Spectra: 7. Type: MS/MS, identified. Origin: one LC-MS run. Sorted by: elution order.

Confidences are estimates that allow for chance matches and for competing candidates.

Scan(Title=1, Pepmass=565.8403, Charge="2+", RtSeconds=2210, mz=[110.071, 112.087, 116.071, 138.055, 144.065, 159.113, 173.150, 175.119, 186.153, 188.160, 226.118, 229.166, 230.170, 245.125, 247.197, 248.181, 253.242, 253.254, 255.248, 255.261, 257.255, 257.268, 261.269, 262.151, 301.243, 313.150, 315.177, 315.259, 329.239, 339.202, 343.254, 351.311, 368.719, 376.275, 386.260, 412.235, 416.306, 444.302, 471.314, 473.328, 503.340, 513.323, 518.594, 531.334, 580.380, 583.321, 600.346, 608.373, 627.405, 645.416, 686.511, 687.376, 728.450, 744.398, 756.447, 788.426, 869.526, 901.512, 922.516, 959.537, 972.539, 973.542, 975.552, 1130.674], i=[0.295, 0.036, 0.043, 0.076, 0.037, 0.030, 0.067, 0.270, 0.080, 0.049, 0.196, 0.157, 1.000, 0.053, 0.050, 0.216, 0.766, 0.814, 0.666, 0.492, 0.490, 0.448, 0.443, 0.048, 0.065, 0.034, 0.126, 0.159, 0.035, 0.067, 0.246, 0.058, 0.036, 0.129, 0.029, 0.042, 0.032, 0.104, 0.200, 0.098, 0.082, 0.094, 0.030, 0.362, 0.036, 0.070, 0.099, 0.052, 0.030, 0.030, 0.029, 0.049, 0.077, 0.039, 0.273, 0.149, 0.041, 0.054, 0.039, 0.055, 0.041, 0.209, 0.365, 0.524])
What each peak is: {"immonium R-NH3": 112.087, "y1": 175.119, "intact tag": 230.170, "y2-NH3": 245.125, "y2": 262.151, "a1": 315.259, "b1": 343.254, "a2": 416.306, "b2": 444.302, "a3": 503.340, "b3-H2O": 513.323, "b3": 531.334, "y5-NH3": 583.321, "y5": 600.346, "y6": 687.376, "a5": 728.450, "b5": 756.447, "y7": 788.426, "b6": 869.526, "precursor": 1130.674}
Proposed peptides:
* (+229.16)-LTSPQLSR (prob. 99%)
Molecular formula: C46[13C]4H88N13[15N]O15
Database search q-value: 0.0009

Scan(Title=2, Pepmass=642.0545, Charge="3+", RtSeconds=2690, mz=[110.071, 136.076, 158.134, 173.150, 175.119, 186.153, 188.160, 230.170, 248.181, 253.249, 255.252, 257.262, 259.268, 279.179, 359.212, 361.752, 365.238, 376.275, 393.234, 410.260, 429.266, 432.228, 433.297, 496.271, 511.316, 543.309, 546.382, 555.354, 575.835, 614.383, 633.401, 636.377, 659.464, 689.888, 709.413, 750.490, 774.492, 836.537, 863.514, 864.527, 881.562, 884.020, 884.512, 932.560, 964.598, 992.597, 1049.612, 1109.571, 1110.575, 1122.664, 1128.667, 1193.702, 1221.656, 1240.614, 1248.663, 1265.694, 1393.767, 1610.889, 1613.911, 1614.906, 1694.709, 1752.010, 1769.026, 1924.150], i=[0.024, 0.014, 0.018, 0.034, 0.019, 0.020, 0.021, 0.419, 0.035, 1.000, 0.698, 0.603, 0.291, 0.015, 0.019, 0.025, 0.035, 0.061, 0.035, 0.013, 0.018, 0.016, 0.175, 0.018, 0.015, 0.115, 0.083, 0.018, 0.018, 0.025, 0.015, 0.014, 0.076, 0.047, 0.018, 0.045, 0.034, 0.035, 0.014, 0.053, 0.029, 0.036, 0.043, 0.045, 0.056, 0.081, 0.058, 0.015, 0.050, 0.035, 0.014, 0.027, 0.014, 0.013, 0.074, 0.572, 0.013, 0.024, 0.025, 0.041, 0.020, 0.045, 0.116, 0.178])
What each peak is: {"immonium Y": 136.076, "intact tag": 230.170, "a1": 365.238, "y1": 376.275, "b1": 393.234, "y6-H2O 2+": 429.266, "y2": 433.297, "y3": 546.382, "b6 2+": 575.835, "precursor-NH3 3+": 636.377, "y4": 659.464, "b8 2+": 689.888, "b2": 750.490, "y5": 774.492, "a3": 836.537, "b3": 864.527, "y7": 932.560, "a4": 964.598, "b4": 992.597, "b5": 1049.612, "b7-NH3": 1248.663, "b7": 1265.694, "precursor": 1924.150}
Proposed peptides:
* (+229.16)-YK(+229.16)NQGTDLLGK(+229.16) (prob. 99%)
Molecular formula: C78[13C]12H149N18[15N]3O24
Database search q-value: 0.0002

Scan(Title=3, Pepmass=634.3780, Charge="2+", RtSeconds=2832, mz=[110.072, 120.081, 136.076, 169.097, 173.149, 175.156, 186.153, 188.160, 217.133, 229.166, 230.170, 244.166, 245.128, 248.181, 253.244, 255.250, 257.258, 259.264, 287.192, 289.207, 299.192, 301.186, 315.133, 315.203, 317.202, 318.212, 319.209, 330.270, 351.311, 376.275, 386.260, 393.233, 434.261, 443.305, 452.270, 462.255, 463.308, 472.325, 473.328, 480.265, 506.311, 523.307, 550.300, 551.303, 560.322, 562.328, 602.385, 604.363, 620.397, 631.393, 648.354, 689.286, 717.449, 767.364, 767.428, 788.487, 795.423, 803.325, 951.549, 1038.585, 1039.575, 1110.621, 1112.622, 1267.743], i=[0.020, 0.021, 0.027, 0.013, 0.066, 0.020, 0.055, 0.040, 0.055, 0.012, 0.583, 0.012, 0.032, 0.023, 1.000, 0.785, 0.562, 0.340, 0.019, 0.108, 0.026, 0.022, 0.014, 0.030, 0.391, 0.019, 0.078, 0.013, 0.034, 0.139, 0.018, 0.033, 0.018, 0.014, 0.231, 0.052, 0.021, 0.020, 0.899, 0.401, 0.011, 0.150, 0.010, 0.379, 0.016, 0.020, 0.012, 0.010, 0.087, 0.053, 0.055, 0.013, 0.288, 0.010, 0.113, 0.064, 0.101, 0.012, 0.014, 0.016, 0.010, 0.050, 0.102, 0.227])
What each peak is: {"immonium F": 120.081, "immonium Y": 136.076, "internal AP": 169.097, "internal PF-CO": 217.133, "intact tag": 230.170, "internal PF": 245.128, "a1": 289.207, "b1": 317.202, "y1": 376.275, "a2": 452.270, "b2-H2O": 462.255, "y2": 473.328, "b2": 480.265, "a3": 523.307, "b3": 551.303, "y3-H2O": 602.385, "y3": 620.397, "b4": 648.354, "y4": 717.449, "a5": 767.428, "y5": 788.487, "b5": 795.423, "y6": 951.549, "precursor": 1267.743}
Proposed peptides:
* (+229.16)-SYAPFPK(+229.16) (prob. 99%)
Molecular formula: C56[13C]8H96N10[15N]2O14
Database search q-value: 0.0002

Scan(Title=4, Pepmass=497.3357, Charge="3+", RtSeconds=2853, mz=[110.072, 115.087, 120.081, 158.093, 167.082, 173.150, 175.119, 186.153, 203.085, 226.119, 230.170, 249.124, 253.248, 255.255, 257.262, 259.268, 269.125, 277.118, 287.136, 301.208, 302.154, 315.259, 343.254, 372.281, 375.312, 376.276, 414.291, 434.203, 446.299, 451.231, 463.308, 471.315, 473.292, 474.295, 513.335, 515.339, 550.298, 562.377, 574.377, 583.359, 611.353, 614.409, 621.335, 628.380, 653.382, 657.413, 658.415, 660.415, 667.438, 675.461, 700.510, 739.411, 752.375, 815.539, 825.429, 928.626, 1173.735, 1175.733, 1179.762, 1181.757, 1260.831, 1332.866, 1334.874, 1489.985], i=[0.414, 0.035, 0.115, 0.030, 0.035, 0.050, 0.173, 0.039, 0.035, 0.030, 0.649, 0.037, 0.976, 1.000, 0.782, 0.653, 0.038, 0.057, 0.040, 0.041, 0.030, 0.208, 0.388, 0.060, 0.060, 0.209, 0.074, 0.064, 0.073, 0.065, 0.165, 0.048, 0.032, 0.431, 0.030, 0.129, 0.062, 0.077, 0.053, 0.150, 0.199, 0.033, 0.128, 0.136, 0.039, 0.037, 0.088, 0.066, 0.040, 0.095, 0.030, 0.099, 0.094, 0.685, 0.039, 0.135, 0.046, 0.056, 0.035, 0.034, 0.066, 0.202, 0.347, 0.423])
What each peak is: {"intact tag": 230.170, "a1": 315.259, "b1": 343.254, "y1": 376.276, "y2": 463.308, "y3": 562.377, "y6 2+": 574.377, "y4": 675.461, "b2": 700.510, "b3": 815.539, "b4": 928.626, "precursor": 1489.985}
Proposed peptides:
* (+229.16)-LK(+229.16)DIVSK(+229.16) (prob. 99%)
Molecular formula: C60[13C]12H127N12[15N]3O17
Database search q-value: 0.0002
Another precursor seems to contribute: (+229.16)-LMHQMAVFER/3 at m/z 497.60, with y1 175.119, y3 451.231, b2 474.295, y4 550.298, b3 611.353, y5 621.335, b4 739.411, y6 752.375

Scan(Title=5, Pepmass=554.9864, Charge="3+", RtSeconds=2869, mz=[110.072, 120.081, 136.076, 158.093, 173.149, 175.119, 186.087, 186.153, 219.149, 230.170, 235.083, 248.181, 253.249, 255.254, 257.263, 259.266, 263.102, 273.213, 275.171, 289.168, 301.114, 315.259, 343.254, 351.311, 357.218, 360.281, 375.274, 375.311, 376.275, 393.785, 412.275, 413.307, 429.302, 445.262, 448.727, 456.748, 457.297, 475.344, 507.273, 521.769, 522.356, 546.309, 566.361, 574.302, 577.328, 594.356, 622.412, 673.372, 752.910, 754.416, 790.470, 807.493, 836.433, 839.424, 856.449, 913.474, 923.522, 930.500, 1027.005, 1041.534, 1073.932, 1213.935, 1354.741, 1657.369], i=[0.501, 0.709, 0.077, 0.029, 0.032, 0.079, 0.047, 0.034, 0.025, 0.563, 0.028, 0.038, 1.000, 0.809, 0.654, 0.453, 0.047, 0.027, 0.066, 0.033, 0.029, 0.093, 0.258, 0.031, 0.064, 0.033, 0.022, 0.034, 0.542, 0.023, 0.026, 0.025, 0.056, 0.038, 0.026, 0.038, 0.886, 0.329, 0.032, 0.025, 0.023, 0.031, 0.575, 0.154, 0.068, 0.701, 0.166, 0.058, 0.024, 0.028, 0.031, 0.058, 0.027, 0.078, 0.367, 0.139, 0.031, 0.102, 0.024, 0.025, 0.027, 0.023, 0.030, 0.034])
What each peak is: {"immonium H": 110.072, "immonium F": 120.081, "internal GQ-CO": 158.093, "internal GQ": 186.087, "intact tag": 230.170, "internal FD": 263.102, "b3-NH3 2+": 289.168, "internal DGQ": 301.114, "a1": 315.259, "b1": 343.254, "y1": 376.275, "a2": 429.302, "b6-NH3 2+": 448.727, "b2": 457.297, "y2": 475.344, "a3": 566.361, "b3-NH3": 577.328, "b3": 594.356, "y3": 622.412, "y5-NH3": 790.470, "y5": 807.493, "b5-NH3": 839.424, "b5": 856.449, "b6": 913.474, "b7": 1041.534}
Proposed peptides:
* (+229.16)-LNHFDGQFVK(+229.16) (prob. 99%)
Molecular formula: C72[13C]8H121N17[15N]2O19
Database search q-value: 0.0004

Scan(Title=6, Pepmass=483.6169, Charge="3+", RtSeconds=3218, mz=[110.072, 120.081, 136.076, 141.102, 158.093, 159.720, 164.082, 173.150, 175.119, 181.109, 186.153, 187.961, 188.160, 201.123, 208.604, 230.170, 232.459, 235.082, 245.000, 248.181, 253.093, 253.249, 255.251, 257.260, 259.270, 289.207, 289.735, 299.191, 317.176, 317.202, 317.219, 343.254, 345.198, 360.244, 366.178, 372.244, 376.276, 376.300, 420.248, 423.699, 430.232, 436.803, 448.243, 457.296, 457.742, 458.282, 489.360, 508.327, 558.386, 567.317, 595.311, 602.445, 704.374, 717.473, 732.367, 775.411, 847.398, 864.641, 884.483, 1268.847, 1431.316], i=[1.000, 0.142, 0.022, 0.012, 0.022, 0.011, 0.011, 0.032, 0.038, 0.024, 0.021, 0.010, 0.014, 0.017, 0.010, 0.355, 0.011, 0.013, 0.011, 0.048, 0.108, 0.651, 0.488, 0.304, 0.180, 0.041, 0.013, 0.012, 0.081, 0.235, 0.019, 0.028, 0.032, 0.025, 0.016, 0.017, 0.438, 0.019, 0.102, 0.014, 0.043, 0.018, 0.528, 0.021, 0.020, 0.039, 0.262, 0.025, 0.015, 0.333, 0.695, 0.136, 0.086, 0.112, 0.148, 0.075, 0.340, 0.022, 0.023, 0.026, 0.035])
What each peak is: {"immonium H": 110.072, "immonium F": 120.081, "intact tag": 230.170, "internal HD": 253.093, "a1": 289.207, "b1": 317.202, "internal HDL": 366.178, "y1": 376.276, "a2": 420.248, "b2-H2O": 430.232, "b2": 448.243, "y2": 489.360, "a3": 567.317, "b3": 595.311, "y3": 602.445, "a4": 704.374, "y4": 717.473, "b4": 732.367, "b5": 847.398}
Proposed peptides:
* (+229.16)-SMFHDLLK(+229.16) (prob. 99%)
Molecular formula: C61[13C]8H111N13[15N]2O16S
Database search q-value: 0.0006

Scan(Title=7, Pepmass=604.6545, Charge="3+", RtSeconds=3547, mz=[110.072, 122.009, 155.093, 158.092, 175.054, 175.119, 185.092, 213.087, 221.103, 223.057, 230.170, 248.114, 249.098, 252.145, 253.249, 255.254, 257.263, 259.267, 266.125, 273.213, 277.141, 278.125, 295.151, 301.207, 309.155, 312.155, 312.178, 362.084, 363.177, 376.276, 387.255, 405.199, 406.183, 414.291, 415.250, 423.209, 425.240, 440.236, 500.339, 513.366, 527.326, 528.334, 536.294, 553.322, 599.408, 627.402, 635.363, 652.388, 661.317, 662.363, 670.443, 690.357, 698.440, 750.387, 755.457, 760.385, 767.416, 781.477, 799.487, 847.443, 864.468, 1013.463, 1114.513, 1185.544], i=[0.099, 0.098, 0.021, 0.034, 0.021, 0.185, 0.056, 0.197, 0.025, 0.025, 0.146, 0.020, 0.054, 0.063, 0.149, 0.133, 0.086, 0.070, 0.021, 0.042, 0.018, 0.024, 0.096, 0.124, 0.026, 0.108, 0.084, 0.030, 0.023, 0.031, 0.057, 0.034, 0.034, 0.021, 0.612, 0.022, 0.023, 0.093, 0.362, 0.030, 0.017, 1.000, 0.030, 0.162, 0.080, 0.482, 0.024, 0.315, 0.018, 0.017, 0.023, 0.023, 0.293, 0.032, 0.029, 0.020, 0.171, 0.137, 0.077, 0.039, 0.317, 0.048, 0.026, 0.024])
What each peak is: {"immonium H": 110.072, "y1-NH3": 158.092, "y1": 175.119, "internal PD-CO": 185.092, "internal PD": 213.087, "intact tag": 230.170, "internal QH": 266.125, "a1": 273.213, "y2-NH3": 295.151, "b1": 301.207, "internal PDV": 312.155, "y2": 312.178, "internal C[+45.9877]PD": 362.084, "a2": 387.255, "b2": 415.250, "y3-NH3": 423.209, "internal PDVL": 425.240, "y3": 440.236, "a3": 500.339, "b3": 528.334, "y4-NH3": 536.294, "y4": 553.322, "a4": 599.408, "b4": 627.402, "y5-NH3": 635.363, "y5": 652.388, "a5": 670.443, "internal PDVLQH": 690.357, "b5": 698.440, "y6-NH3": 750.387, "y6": 767.416, "b6-H2O": 781.477, "b6": 799.487, "y7-NH3": 847.443, "y7": 864.468, "y8": 1013.463, "y9": 1114.513, "y10": 1185.544}
Proposed peptides:
* [+229.1629]-ANLVATC[+45.9877]PDVLQHR (prob. 90%)

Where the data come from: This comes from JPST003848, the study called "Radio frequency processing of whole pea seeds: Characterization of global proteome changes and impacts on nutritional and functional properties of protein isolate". The sample comes from Lathyrus oleraceus subsp. oleraceus. Sample details: material: seed protein isolate. Proteins were subjected to digestion with trypsin. Instrument for these spectra: Q Exactive.